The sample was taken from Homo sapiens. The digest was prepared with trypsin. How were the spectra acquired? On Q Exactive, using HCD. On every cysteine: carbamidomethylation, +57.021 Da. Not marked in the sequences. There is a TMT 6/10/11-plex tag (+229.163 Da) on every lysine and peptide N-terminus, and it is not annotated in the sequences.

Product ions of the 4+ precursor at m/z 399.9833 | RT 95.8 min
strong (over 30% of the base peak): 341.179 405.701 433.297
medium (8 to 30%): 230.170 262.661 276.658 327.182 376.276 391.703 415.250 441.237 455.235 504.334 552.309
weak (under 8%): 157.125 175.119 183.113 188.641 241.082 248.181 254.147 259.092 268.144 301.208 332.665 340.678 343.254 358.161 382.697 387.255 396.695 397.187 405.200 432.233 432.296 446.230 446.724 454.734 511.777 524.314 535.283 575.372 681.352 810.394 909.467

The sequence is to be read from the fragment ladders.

Precursor: m/z 399.9833; charge: 4+; neutral mass: 1595.904 Da.

The y-ion series, read from the C-terminus, with a start of 19.018 (water plus a proton):
y1 376.276: +357.258 = K(+229.16)
y2 433.297: +57.021 = G
y3 504.334: +71.037 = A
y4 575.372: +71.038 = A
MH+ minus the last y ion: 1021.54 = a gap (residues unknown)

b ladder (N-terminus first), start = proton (1.007):
b1 301.208: +300.201 = A with the terminal +229.16
b2 415.250: +114.042 = N
b3 552.309: +137.059 = H
b4 681.352: +129.043 = E
b5 810.394: +129.042 = E
b6 909.467: +99.073 = V

From b 909.467, y 575.372 and the neutral mass: 113.08 = L/I

ANHEEVLAAGK is the matched peptide, and its calculated mass is 1595.904 Da. Telling L from I takes more than these masses.

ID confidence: high
Annotated peaks: y1+ at 376.276, y1++ at 188.641, y2+ at 433.297, y3+ at 504.334, y4+ at 575.372, b1+ at 301.208, b2+ at 415.250, b3+ at 552.309, b3++ at 276.658, b4+ at 681.352, b4++ at 341.179, b5+ at 810.394, b5++ at 405.701, b6+ at 909.467, b6++ at 455.235, b7++ at 511.777, b3-NH3+ at 535.283, b3-NH3++ at 268.144, b4-NH3++ at 332.665, b5-H2O++ at 396.695, b5-NH3++ at 397.187, b6-H2O++ at 446.230, b6-NH3++ at 446.724, a2+ at 387.255, a3+ at 524.314, internal-EE-H2O at 241.082, internal-EE at 259.092, internal-EEV at 358.161, intact tag at 230.170